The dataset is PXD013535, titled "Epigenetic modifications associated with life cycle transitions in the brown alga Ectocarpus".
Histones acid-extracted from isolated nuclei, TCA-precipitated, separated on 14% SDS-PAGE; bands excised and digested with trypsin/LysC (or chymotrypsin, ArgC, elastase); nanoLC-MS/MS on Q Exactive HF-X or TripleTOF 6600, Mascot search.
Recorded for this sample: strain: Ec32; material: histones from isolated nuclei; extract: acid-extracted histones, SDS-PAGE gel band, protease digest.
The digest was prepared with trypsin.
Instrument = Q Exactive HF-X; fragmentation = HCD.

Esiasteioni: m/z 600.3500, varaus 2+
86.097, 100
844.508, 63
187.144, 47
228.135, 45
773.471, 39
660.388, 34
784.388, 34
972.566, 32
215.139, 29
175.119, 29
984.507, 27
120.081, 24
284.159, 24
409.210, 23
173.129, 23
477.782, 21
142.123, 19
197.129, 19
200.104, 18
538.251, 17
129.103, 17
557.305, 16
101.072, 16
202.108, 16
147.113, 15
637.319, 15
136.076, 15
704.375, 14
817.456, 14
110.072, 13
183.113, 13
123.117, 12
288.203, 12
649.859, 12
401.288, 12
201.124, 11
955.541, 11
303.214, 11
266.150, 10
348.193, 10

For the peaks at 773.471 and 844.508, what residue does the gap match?
Peak-to-peak difference 71.037; matches alanine (A), residue mass 71.037.

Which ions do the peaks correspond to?
y1 +R at 175.119, y2 +L at 288.203, y3 +L at 401.288, y5 +C(cam)V at 660.388, y6 +L at 773.471, y7 +A at 844.508, y8 +Q at 972.566, b3 +GAV at 228.135, y8-NH3 at 955.541, a2 at 101.072, QA internal at 200.104, immonium L/I at 86.097

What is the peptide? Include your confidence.
GAVQALC(cam)VLLR - 99%

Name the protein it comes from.
Uncharacterized protein (Esi_0033_0132, D7FXN6), residues 186 to 196.

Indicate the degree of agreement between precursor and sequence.
-0.1 ppm, based on a calculated m/z of 600.3501.